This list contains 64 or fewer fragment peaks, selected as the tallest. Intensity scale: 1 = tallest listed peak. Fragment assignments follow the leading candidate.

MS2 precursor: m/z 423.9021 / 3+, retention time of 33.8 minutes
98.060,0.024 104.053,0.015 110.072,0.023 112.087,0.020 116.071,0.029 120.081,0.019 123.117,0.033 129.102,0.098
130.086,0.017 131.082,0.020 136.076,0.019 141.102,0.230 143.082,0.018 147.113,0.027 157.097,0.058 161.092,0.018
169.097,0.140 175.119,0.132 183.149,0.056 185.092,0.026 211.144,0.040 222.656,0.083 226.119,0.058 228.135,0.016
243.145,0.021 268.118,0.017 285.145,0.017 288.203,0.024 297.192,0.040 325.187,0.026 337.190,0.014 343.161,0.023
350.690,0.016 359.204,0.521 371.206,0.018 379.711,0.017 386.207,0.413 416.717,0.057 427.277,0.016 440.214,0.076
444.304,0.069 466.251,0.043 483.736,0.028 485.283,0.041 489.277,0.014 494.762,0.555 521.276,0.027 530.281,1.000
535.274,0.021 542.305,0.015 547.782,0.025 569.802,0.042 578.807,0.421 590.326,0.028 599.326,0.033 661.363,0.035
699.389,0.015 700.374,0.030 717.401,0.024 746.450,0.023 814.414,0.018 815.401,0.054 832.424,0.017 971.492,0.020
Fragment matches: y1 = 175.12, y2 = 288.20, y3 = 444.30, y3(2+) = 222.66, y6 = 717.40, y6(2+) = 359.20, y7 = 832.42, y7(2+) = 416.72, y8(2+) = 466.25, y9(2+) = 494.76, y10(2+) = 530.28, y11(2+) = 578.81, y11(3+) = 386.21, b2 = 211.14, y3-NH3 = 427.28, y4-NH3 = 542.31, y5-NH3 = 599.33, y6-H2O = 699.39, y6-NH3 = 700.37, y6-NH3(2+) = 350.69, y7-H2O = 814.41, y7-NH3 = 815.40, y9-NH3 = 971.49, y10-H2O(2+) = 521.28, y11-H2O(2+) = 569.80, a2 = 183.15, internal GV-CO = 129.10, internal PA-CO = 141.10, internal GV = 157.10, internal PA = 169.10, internal PAG = 226.12, internal AGV = 228.14, internal PAGV = 325.19, internal AGVD = 343.16, internal PAGVD = 440.21, immonium R-NH3 = 112.09
ID: IPAGVDTGDRIR
Probability correct: 99%
Other candidates: n/a
Modifications: none; Precursor error: +0.6 ppm; Cleavages seen: 9 of 11; Order not shown by the fragments: T7-D9

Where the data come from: The proteins were cleaved with trypsin. The peptide ions were fragmented by HCD; the mass spectrometer was Q Exactive HF.